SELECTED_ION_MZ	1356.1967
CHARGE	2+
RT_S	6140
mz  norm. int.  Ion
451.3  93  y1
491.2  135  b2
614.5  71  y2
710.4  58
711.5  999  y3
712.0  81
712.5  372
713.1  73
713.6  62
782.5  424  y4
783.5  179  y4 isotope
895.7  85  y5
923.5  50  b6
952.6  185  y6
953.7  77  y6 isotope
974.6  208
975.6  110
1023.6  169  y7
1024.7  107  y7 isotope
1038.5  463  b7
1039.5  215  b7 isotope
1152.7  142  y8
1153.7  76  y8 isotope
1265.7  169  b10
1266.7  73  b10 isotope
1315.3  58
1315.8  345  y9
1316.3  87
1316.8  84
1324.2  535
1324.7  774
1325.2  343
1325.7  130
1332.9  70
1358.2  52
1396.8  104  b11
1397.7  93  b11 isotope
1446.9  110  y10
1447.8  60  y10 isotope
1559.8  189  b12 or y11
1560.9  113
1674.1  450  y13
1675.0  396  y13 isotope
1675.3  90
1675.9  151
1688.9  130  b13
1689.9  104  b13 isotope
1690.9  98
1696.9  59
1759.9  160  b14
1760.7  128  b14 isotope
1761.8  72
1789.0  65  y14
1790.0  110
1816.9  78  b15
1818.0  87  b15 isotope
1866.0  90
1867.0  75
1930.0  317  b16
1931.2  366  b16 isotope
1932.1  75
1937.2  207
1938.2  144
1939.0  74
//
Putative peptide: [+304.2071]-ADAM[+15.9949]TLDGGLMYEAGLAPYK[+304.2071] - almost certain
Chemical formula: C108[13C]14H193N23[15N]4O37S2 | Calculated mass: 2710.3843 Da | Mass error: -2.0 ppm | Explained intensity: 61% | Backbone bonds with an ion: 13 of 19 | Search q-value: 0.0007 | Stretches of unproven order: A1-D2, A3-L6, G8-L10

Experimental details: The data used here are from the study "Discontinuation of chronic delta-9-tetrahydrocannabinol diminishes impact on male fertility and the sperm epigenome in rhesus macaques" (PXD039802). Sample source (organism): Macaca mulatta. Digestion of the proteins employed trypsin. Acquired on Orbitrap Fusion. Fragment tolerance: 0.5 m/z.